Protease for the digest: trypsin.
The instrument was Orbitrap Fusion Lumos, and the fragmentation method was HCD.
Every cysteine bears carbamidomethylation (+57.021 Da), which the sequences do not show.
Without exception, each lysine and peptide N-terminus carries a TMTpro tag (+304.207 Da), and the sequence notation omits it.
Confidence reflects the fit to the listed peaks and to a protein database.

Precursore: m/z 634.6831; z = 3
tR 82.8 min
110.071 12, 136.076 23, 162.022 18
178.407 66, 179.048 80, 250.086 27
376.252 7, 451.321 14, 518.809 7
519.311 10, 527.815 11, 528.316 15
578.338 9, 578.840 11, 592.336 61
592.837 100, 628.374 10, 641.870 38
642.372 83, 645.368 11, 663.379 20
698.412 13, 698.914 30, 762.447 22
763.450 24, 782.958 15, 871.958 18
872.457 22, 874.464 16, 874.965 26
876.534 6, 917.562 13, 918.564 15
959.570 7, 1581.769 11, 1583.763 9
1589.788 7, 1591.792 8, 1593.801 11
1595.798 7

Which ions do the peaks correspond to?
Imm-H: 110.071
y1+: 179.048
y2+: 250.086
b7-H2O++: 518.809
b7++: 527.815
b7++ M+1: 528.316
b8++: 592.336
b9++: 641.870
b10++: 698.412
b6+: 917.562
b6+ M+1: 918.564

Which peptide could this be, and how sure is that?
LIEGLSHEVIVSAAC, probability 0.99

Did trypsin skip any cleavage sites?
No missed sites.

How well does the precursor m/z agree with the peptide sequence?
m/z (calc) = 634.6824; error = +1.1 ppm.

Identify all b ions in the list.
b6, b7, b8, b9 and b10.

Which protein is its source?
Protein RCC2 (RCC2, Q9P258), residues 195 to 209.